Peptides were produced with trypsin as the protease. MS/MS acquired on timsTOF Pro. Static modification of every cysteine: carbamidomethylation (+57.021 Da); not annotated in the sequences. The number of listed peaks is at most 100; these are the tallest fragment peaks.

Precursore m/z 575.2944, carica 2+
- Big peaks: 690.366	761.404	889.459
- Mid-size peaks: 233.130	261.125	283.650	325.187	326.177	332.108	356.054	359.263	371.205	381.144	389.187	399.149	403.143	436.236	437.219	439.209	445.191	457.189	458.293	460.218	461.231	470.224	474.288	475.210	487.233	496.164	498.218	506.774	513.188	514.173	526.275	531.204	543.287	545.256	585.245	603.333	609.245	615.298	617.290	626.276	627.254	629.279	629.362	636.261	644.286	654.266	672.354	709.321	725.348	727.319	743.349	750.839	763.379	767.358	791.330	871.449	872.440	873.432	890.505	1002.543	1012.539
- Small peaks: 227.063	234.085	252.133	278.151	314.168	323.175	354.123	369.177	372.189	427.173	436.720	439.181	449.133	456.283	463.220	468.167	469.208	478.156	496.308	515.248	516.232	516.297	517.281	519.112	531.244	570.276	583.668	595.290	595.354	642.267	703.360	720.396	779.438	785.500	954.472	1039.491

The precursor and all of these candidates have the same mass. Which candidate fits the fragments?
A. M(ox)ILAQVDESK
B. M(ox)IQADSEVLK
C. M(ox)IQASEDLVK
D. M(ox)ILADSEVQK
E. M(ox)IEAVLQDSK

C
Matched b and y ions per candidate: 3 for A, 9 for B, 11 for C, 3 for D and 3 for E.

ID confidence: confident, 99%
Fragment annotation:
a2	233.130
b2	261.125
b3-CH4SO	325.187
int(SED)	332.108
y3	359.263
b3	389.187
int(ASED)	403.143
y8-H2O(2+)	436.236
y8-NH3(2+)	436.720
int(SEDL)	445.191
y4-H2O	456.283
b4	460.218
y4	474.288
y5	603.333
y6-H2O	672.354
y6	690.366
b7-CH4SO	727.319
y7	761.404
b7	791.330
y8-H2O	871.449
y8-NH3	872.440
y8	889.459
y9	1002.543